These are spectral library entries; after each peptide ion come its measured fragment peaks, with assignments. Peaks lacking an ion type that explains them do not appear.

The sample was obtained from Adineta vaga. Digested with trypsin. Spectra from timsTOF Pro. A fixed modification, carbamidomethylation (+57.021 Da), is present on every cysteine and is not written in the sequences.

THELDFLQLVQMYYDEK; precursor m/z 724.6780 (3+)
> 242.150|9.4 <internal LQ>
> 276.159|6.4 <y2>
> 479.705|5.3 <y7-H2O^2>
> 480.205|5.9 <y7-H2O^2 M+1>
> 481.240|6.8 <b4>
> 488.704|4.5 <y7^2>
> 554.244|15.4 <y4>
> 596.266|9.6 <b5>
> 598.821|4.7 <b10^2>
> 650.306|4.5 <y10-NH3^2>
> 658.809|9.5 <y10^2>
> 717.312|52.6 <y5>
> 743.336|84.8 <b6>
> 828.430|9.7 <a7>
> 848.345|74.7 <y6>
> 856.422|96.0 <b7>
> 959.395|13.1 <y7-NH3>
> 976.403|100.0 <y7>
> 984.481|87.8 <b8>
> 1075.475|35.6 <y8>
> 1097.564|28.1 <b9>
> 1188.554|7.8 <y9>
> 1196.636|14.2 <b10>
> 1299.594|4.5 <y10-NH3>
Estimated probability: 0.90

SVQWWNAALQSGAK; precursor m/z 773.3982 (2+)
> 275.172|5.0 <y3>
> 287.149|5.1 <internal QW-CO>
> 315.145|7.3 <internal QW>
> 315.167|46.4 <b3>
> 362.204|16.0 <y4>
> 372.168|4.8 <internal WNA>
> 487.211|3.7 <internal WWN>
> 490.264|27.9 <y5>
> 501.229|4.7 <internal QWW>
> 501.246|35.9 <b4>
> 603.347|29.6 <y6>
> 659.330|9.3 <a5>
> 669.315|4.7 <b5-H2O>
> 674.383|47.5 <y7>
> 687.327|14.7 <b5>
> 745.422|54.2 <y8>
> 801.370|5.6 <b6>
> 842.439|10.3 <y9-NH3>
> 855.380|5.9 <b7-NH3>
> 859.463|100.0 <y9>
> 872.409|9.4 <b7>
> 943.442|4.4 <b8>
> 1039.495|5.2 <b9-NH3>
> 1045.542|98.1 <y10>
> 1214.599|3.5 <y11-NH3>
> 1231.624|52.1 <y11>
> 1341.670|69.5 <y12-H2O>
> 1359.682|44.3 <y12>
Estimated probability: 0.99

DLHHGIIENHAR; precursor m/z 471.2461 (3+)
> 249.134|8.8 <y4^2>
> 305.139|9.9 <y5-NH3^2>
> 337.176|10.1 <b6^2>
> 366.176|20.6 <b3>
> 366.189|18.4 <y3-NH3>
> 370.197|10.1 <y6^2>
> 383.216|27.6 <y3>
> 393.716|11.1 <b7^2>
> 480.235|8.4 <y4-NH3>
> 497.263|54.4 <y4>
> 523.783|48.1 <y9^2>
> 542.242|10.3 <b5-H2O>
> 560.259|46.8 <b5>
> 592.307|33.0 <y10^2>
> 608.298|12.4 <y5-H2O>
> 609.279|39.1 <y5-NH3>
> 626.302|100.0 <y5>
> 673.342|94.2 <b6>
> 722.359|14.7 <y6-NH3>
> 739.382|83.3 <y6>
> 897.445|8.6 <b8-H2O>
> 909.497|44.8 <y8>
Estimated probability: 0.99